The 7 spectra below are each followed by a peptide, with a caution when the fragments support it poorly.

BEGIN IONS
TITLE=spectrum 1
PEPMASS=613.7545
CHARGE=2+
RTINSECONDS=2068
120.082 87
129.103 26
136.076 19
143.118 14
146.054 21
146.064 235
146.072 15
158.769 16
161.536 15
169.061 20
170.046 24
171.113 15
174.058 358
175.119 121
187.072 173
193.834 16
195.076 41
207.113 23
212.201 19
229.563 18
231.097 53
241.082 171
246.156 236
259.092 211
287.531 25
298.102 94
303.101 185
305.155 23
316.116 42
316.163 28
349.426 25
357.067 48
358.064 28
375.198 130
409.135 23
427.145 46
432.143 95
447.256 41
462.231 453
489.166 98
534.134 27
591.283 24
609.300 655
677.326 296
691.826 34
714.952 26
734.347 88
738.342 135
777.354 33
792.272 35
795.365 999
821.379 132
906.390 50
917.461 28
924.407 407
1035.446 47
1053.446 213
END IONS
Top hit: (ac)-MEEGEFSEAR
Estimated confidence: 99%
Mods: acetylation on the N-terminus; Monoisotopic mass: 1225.4921 Da; Precursor mass error: +1.9 ppm; Intensity explained: 82%; Cleavages seen: 9 of 9; Precursor neutral mass: 1225.494 Da
Fragment ions: 175.119 = y1, 246.156 = y2, 375.198 = y3, 462.231 = y4, 609.300 = y5, 305.155 = y5++, 738.342 = y6, 795.365 = y7, 924.407 = y8, 1053.446 = y9, 174.058 = b1, 303.101 = b2, 432.143 = b3, 489.166 = b4, 591.283 = y5-H2O, 777.354 = y7-H2O, 906.390 = y8-H2O, 1035.446 = y9-H2O, 146.064 = a1, 169.061 = int(EG-H2O), 187.072 = int(EG), 231.097 = int(EE-CO), 241.082 = int(EE-H2O), 259.092 = int(EE), 298.102 = int(EEG-H2O), 316.116 = int(EEG), 120.082 = imm. F

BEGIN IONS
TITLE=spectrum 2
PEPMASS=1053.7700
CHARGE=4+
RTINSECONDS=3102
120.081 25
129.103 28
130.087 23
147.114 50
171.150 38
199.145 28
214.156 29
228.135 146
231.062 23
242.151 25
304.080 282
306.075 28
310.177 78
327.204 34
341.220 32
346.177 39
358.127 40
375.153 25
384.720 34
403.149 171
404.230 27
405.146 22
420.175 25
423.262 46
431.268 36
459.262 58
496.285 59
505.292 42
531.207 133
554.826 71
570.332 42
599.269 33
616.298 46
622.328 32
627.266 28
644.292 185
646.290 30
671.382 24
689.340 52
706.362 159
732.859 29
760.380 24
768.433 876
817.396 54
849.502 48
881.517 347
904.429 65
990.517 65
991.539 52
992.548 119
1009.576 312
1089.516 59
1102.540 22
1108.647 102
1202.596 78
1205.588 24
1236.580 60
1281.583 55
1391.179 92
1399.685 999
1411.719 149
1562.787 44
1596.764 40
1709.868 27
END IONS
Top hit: LVDLEPGTMDSVRSGPFGQIFRPDNFVFGQSGAGNNWAK picked at isotope +1
Estimated confidence: 90%
Mods: none; Monoisotopic mass: 4210.0331 Da; Intensity explained: 30%; Cleavages seen: 11 of 38; Precursor neutral mass: 4211.051 Da (M+1 peak)
Fragment ions: 147.114 = y1, 404.230 = y3, 689.340 = y6, 760.380 = y7, 817.396 = y8, 904.429 = y9, 1089.516 = y11, 1236.580 = y12, 1596.764 = y15, 1205.588 = y22++, 1399.685 = y26++, 129.103 = y1-H2O, 130.087 = y1-NH3, 732.859 = y14-H2O++, 1391.179 = y26-NH3++, 310.177 = b3-H2O, 423.262 = b4-H2O, 405.146 = int(GTMD), 120.081 = imm. F

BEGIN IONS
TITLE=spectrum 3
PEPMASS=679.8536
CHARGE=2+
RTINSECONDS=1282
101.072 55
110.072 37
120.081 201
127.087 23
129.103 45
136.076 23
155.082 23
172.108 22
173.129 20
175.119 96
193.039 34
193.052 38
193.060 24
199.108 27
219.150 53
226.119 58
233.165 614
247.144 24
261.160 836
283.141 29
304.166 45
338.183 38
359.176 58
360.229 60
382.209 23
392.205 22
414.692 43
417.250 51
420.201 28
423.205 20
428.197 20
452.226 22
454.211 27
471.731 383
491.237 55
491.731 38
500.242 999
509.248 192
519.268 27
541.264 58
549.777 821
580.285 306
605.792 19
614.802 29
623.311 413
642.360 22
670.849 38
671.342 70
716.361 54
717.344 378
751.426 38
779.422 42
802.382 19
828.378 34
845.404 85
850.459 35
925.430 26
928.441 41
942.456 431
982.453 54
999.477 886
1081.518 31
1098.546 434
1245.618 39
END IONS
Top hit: IFVGPQHAGNYR
Estimated confidence: 99%
Mods: none; Monoisotopic mass: 1357.6891 Da; Precursor mass error: +2.6 ppm; Intensity explained: 95%; Cleavages seen: 11 of 11; From protein: Alpha-1B-glycoprotein (A1BG, P04217); Precursor neutral mass: 1357.693 Da
Fragment ions: 175.119 = y1, 338.183 = y2, 452.226 = y3, 509.248 = y4, 580.285 = y5, 717.344 = y6, 359.176 = y6++, 845.404 = y7, 423.205 = y7++, 942.456 = y8, 471.731 = y8++, 999.477 = y9, 500.242 = y9++, 1098.546 = y10, 549.777 = y10++, 1245.618 = y11, 623.311 = y11++, 261.160 = b2, 360.229 = b3, 417.250 = b4, 642.360 = b6, 779.422 = b7, 850.459 = b8, 491.237 = y4-H2O, 828.378 = y7-NH3, 414.692 = y7-NH3++, 925.430 = y8-NH3, 982.453 = y9-NH3, 491.731 = y9-NH3++, 1081.518 = y10-NH3, 541.264 = y10-NH3++, 614.802 = y11-NH3++, 233.165 = a2, 751.426 = a7, 670.849 = parent-H2O++, 671.342 = parent-NH3++, 127.087 = int(GP-CO), 155.082 = int(GP), 219.150 = int(FV-CO), 226.119 = int(PQ), 247.144 = int(FV), 283.141 = int(GPQ), 304.166 = int(FVG), 382.209 = int(VGPQ), 420.201 = int(GPQH), 101.072 = imm. Q, 110.072 = imm. H, 120.081 = imm. F, 136.076 = imm. Y

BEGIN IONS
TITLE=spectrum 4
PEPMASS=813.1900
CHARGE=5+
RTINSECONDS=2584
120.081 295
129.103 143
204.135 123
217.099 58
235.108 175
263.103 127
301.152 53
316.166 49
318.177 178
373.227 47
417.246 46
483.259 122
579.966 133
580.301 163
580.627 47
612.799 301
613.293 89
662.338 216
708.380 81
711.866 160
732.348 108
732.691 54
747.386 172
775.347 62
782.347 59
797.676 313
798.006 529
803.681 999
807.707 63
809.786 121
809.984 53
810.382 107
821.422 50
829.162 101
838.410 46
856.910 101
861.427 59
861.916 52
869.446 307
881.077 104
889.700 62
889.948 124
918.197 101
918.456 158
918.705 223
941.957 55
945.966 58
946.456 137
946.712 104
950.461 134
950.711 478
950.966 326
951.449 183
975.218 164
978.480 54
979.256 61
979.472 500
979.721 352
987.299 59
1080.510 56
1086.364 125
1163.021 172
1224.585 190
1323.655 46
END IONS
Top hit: FDEDLEDKTENDKIRQESMPFAVVGSDKEYQVNGK picked at isotope +1
Estimated confidence: 80%
Not ruled out: FDEDLEDKTEN(deam)DKIRQESMPFAVVGSDKEYQVNGK, probability 5%; anything else, probability 15%
From protein: Neuronal-specific septin-3 (SEPTIN3, Q9UH03); Precursor neutral mass: 4060.914 Da (M+1 peak)
Fragment ions under the best match: 204.135 = y2, 318.177 = y3, 417.246 = y4, 483.259 = y8++, 1224.585 = y11, 612.799 = y11++, 1323.655 = y12, 662.338 = y12++, 711.866 = y13++, 747.386 = y14++, 869.446 = y16++, 579.966 = y16+++, 978.480 = y18++, 263.103 = b2, 775.347 = b19+++, 807.707 = b20+++, 946.456 = b24+++, 129.103 = y1-H2O, 301.152 = y3-NH3, 235.108 = a2, 316.166 = int(PFA), 120.081 = imm. F, 580.301 = y16+++ iso1

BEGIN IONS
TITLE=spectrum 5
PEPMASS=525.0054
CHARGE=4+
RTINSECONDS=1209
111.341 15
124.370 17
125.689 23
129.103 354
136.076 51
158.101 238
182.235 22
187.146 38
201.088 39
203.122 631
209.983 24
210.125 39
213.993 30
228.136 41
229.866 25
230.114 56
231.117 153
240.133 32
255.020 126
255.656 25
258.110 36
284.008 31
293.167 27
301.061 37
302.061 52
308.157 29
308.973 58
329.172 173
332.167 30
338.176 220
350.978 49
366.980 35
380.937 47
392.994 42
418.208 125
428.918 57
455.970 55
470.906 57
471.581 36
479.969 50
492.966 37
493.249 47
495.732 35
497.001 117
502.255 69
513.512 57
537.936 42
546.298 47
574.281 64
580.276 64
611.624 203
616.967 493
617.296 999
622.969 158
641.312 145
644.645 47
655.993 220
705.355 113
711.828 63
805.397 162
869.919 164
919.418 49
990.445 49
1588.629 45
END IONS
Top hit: MVQEAEKYKAEDEKQRD
Estimated confidence: 99%
Mods: none; Monoisotopic mass: 2095.9844 Da; Precursor mass error: +3.8 ppm; Intensity explained: 39%; Cleavages seen: 11 of 16; From protein: Heat shock cognate 71 kDa protein (HSPA8, P11142); Precursor neutral mass: 2095.992 Da
Fragment ions: 418.208 = y3, 546.298 = y4, 338.176 = y5++, 919.418 = y7, 990.445 = y8, 495.732 = y8++, 641.312 = y10++, 705.355 = y11++, 805.397 = y13++, 869.919 = y14++, 580.276 = y14+++, 622.969 = y15+++, 655.993 = y16+++, 231.117 = b2, 711.828 = b12++, 329.172 = y5-H2O++, 203.122 = a2, 136.076 = imm. Y

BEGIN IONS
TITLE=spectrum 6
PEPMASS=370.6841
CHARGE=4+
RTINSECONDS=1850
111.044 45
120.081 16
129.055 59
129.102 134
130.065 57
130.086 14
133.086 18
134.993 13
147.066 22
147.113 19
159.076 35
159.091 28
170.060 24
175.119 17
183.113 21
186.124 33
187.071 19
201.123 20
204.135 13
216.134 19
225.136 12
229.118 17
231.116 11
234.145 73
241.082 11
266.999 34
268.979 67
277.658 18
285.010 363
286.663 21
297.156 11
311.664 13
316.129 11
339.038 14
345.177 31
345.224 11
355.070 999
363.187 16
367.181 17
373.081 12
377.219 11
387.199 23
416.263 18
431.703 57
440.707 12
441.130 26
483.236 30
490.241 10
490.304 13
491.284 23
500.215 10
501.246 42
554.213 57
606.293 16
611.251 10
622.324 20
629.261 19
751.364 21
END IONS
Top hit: GKWEVEEMKESK
Estimated confidence: 99%
Mods: none; Monoisotopic mass: 1478.7075 Da; Precursor mass error: -0.2 ppm; Intensity explained: 22%; Cleavages seen: 9 of 11; From protein: Calnexin (CANX, P27824); Precursor neutral mass: 1478.707 Da
Fragment ions: 147.113 = y1, 234.145 = y2, 363.187 = y3, 491.284 = y4, 622.324 = y5, 311.664 = y5++, 751.364 = y6, 440.707 = y7++, 490.241 = y8++, 186.124 = b2, 501.246 = b4, 129.102 = y1-H2O, 130.086 = y1-NH3, 216.134 = y2-H2O, 345.177 = y3-H2O, 367.181 = y6-H2O++, 431.703 = y7-H2O++, 483.236 = b4-H2O, 159.091 = imm. W

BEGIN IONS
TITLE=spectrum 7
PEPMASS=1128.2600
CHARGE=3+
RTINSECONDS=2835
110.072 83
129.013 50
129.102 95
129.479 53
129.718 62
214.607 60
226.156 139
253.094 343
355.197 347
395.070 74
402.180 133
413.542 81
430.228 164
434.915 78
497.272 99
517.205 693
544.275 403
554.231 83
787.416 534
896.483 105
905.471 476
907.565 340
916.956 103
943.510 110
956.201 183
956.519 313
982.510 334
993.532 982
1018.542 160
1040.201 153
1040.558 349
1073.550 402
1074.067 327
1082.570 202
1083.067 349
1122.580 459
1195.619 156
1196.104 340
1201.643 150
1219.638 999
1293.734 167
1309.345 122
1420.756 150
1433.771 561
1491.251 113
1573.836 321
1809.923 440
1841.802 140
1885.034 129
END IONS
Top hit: TYHDPVLRPGILGNFEPKEPEPPGVVGGPGEK
Estimated confidence: 90%
Mods: none; Monoisotopic mass: 3381.7357 Da; Precursor mass error: +6.6 ppm; Intensity explained: 74%; Cleavages seen: 10 of 31; From protein: N-acetylgalactosaminyltransferase 7 (GALNT7, Q86SF2); Precursor neutral mass: 3381.758 Da
Fragment ions: 430.228 = y4, 544.275 = y6, 896.483 = y10, 993.532 = y11, 497.272 = y11++, 1122.580 = y12, 1219.638 = y13, 1573.836 = y16, 787.416 = y16++, 1433.771 = y28++, 402.180 = b3, 517.205 = b4, 982.510 = b8, 1809.923 = b16, 905.471 = b16++, 1082.570 = b19++, 1195.619 = b21++, 129.102 = y1-H2O, 1201.643 = y13-H2O, 916.956 = y18-NH3++, 1073.550 = b19-H2O++, 1074.067 = b19-NH3++, 226.156 = int(PK), 253.094 = int(HD), 355.197 = int(EPK), 110.072 = imm. H, 1083.067 = b19++ iso1

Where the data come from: The sample analysed here came from Homo sapiens. How were the ions fragmented? By HCD.